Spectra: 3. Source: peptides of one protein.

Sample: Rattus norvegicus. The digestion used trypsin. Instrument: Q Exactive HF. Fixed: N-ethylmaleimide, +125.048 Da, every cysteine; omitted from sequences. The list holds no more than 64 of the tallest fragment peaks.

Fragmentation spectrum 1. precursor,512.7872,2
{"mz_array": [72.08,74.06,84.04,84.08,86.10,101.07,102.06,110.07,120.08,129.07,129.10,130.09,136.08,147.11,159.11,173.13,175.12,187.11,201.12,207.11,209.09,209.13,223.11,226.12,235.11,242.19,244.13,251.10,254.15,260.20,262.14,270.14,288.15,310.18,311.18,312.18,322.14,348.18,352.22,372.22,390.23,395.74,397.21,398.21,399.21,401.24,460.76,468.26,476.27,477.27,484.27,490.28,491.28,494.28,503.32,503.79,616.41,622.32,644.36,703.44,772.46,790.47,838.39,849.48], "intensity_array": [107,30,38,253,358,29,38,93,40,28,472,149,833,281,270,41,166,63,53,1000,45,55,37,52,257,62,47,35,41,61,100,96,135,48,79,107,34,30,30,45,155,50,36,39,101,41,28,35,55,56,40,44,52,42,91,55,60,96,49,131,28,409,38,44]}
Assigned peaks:
* 147.11 = y1 +K
* 262.14 = y2 +D
* 390.23 = y3 +K
* 503.32 = y4 +I
* 616.41 = y5 +L
* 703.44 = y6 +S
* 352.22 = y6²⁺
* 790.47 = y7 +S
* 395.74 = y7²⁺
* 477.27 = y8²⁺ +Y
* 235.11 = b2 +AY
* 322.14 = b3 +S
* 129.10 = y1-H2O
* 130.09 = y1-NH3
* 244.13 = y2-H2O
* 372.22 = y3-H2O
* 772.46 = y7-H2O
* 468.26 = y8-H2O²⁺
* 207.11 = a2
* 173.13 = int. SL-CO
* 201.12 = int. SL
* 223.11 = int. YS-CO
* 242.19 = int. IK
* 251.10 = int. YS
* 270.14 = int. SSL-H2O
* 288.15 = int. SSL
* 401.24 = int. SSLI
* 84.08 = immonium K-NH3
* 86.10 = immonium L/I
* 136.08 = immonium Y
Sequence: AYSSLIKDK, 0.99

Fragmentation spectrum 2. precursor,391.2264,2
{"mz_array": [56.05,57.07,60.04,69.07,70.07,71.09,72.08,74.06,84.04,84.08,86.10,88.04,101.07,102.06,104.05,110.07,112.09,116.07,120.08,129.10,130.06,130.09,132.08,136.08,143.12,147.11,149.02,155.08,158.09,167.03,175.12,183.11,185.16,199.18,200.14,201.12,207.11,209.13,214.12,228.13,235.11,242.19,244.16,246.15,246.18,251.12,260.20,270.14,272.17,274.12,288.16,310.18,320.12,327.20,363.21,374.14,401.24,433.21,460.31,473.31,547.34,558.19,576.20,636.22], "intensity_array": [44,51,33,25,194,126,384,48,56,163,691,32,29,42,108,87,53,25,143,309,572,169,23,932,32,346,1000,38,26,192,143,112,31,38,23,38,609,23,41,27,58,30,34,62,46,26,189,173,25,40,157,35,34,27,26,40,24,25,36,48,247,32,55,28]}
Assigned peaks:
* 147.11 = y1 +K
* 260.20 = y2 +I
* 460.31 = y4 +SL
* 547.34 = y5 +S
* 235.11 = b2 +AY
* 129.10 = y1-H2O
* 130.09 = y1-NH3
* 242.19 = y2-H2O
* 207.11 = a2
* 270.14 = int. SSL-H2O
* 288.16 = int. SSL
* 401.24 = int. SSLI
* 60.04 = immonium S
* 84.08 = immonium K-NH3
* 86.10 = immonium L/I
* 136.08 = immonium Y
Sequence: AYSSLIK, 0.85

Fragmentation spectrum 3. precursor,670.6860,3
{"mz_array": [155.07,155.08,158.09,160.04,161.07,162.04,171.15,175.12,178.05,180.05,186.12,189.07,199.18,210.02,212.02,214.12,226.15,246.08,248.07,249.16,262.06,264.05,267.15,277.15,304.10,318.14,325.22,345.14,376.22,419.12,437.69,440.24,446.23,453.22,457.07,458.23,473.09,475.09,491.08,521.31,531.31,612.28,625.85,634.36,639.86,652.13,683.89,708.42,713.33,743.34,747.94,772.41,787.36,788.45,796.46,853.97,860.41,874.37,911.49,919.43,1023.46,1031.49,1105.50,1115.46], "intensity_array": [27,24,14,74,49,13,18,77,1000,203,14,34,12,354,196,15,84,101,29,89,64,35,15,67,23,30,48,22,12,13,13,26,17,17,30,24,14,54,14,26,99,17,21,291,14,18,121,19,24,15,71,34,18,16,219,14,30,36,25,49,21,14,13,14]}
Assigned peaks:
* 175.12 = y1 +R
* 521.31 = y8²⁺
* 634.36 = y10²⁺ +PE
* 683.89 = y11²⁺ +V
* 747.94 = y12²⁺ +K
* 796.46 = y13²⁺ +P
* 853.97 = y14²⁺ +D
* 911.49 = y15²⁺ +D
* 189.07 = b2 +GM
* 304.10 = b3 +D
* 419.12 = b4 +D
* 743.34 = b7 +PKV
* 158.09 = y1-NH3
* 625.85 = y10-NH3²⁺
* 161.07 = a2
* 325.22 = int. PKV
Sequence: GMDDPKVPEQQRVELLR, 0.99

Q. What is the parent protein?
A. Carnitine O-acetyltransferase (Crat, Q704S8).

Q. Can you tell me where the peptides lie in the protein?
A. AYSSLIK (262-268), AYSSLIKDK (262-270), GMDDPKVPEQQRVELLR (481-497).

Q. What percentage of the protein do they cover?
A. 26 of the 626 residues, or 4%.